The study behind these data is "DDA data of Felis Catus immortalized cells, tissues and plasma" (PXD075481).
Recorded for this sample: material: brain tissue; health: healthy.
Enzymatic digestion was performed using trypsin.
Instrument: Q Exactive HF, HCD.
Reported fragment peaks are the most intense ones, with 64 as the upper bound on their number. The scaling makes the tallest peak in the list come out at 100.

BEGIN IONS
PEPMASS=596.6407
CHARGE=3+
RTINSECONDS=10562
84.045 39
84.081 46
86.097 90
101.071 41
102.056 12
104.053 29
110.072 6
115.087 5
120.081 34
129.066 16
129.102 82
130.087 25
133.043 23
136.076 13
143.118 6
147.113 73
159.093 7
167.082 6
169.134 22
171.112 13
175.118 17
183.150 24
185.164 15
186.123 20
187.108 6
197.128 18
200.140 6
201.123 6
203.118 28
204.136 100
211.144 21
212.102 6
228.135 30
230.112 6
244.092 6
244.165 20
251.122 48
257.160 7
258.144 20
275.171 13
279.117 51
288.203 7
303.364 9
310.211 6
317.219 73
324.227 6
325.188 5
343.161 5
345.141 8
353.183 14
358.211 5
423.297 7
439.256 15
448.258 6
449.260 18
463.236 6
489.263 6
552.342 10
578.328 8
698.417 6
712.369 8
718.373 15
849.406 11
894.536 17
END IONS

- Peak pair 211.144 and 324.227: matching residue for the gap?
  Gap: 113.083 | Match: leucine or isoleucine (L/I) | Residue mass: 113.084

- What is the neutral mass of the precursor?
  1786.900 Da, i.e. (m/z − 1.00728) × 3.

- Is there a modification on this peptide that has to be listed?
  Yes, list carbamidomethylation on C6.

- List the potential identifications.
  1. LPLVEC(cam)VQMTQDVQK [99%]

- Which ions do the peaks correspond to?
  84.045 immonium E-18, 84.081 immonium K-17, 86.097 immonium L/I, 101.071 immonium Q, 102.056 immonium E, 104.053 immonium M, 129.102 y1-18, 130.087 y1-17, 133.043 immonium C(cam), 147.113 y1, 183.150 a2, 211.144 b2, 257.160 y2-18, 258.144 y2-17, 275.171 y2, 310.211 int PLV, 324.227 b3, 343.161 int QDV, 345.141 int TQD, 423.297 b4, 439.256 int PLVE, 489.263 y4, 552.342 b5, 712.369 b6, 718.373 y6, 849.406 y7

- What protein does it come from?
  ATP-dependent 6-phosphofructokinase (PFKP, A0ABI7YTJ9), residues 487 to 501.

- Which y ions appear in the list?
  y1, y2, y4, y6 and y7.